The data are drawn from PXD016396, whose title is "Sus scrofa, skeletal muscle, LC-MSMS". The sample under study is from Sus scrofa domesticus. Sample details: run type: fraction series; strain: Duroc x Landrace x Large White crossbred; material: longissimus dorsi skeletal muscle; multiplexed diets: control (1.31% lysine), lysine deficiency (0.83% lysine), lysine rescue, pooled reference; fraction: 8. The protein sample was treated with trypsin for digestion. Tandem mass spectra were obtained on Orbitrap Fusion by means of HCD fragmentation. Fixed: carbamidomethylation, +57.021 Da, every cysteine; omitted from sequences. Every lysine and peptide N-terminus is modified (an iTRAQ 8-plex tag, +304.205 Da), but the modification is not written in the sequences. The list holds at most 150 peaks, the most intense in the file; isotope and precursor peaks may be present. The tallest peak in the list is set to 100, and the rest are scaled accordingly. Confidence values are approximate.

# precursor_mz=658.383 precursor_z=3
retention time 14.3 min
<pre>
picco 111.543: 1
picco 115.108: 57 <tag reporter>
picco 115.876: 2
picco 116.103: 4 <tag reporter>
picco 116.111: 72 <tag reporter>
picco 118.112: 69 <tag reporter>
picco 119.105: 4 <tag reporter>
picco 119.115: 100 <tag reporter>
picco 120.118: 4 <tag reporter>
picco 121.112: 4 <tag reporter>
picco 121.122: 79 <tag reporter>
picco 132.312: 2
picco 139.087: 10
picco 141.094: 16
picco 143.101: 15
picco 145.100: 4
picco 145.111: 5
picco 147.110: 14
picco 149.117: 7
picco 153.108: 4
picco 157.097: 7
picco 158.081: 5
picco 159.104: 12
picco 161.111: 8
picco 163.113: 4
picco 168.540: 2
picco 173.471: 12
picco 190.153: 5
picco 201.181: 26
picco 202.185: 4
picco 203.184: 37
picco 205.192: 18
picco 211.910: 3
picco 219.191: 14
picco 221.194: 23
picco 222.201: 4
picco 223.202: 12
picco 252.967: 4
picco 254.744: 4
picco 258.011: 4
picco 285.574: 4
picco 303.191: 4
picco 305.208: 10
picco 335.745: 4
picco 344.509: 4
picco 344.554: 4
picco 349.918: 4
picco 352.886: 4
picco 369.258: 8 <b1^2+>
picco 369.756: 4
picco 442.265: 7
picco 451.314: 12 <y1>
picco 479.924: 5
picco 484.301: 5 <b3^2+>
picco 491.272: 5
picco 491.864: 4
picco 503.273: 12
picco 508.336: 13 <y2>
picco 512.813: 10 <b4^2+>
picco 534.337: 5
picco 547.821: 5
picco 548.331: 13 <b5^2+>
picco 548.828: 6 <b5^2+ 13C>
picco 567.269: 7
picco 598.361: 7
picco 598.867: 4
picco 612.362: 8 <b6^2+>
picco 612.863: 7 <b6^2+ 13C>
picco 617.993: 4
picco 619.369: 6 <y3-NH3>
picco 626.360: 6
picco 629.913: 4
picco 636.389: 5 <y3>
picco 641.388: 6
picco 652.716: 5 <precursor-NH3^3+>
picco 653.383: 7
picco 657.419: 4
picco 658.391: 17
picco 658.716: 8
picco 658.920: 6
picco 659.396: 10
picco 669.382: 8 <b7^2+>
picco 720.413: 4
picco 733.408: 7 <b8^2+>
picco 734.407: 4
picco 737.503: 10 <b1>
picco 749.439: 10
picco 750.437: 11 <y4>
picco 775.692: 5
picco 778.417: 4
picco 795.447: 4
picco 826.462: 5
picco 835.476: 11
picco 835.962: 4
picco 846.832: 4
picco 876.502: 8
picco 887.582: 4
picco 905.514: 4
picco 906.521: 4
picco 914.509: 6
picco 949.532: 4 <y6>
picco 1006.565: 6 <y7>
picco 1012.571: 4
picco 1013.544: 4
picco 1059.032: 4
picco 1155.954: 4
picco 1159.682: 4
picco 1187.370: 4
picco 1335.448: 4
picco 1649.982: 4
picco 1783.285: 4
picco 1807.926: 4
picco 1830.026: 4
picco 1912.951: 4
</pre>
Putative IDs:
#1 KTEGAQNQGK (0.99)
Mods: only the fixed ones | Chemical formula: C63[13C]21H145N24[15N]3O26 | Monoisotopic mass: 1972.1470 Da | Share of listed intensity explained: 48% | Backbone bonds with an ion: 8 of 9 | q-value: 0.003 | From protein: Ribosome-binding protein 1 (RRBP1, A0A0B8RVJ1) | Location: 431-440 | Species: Sus scrofa | Neutral mass: 1972.127 Da | Order not shown by the fragments: T2-E3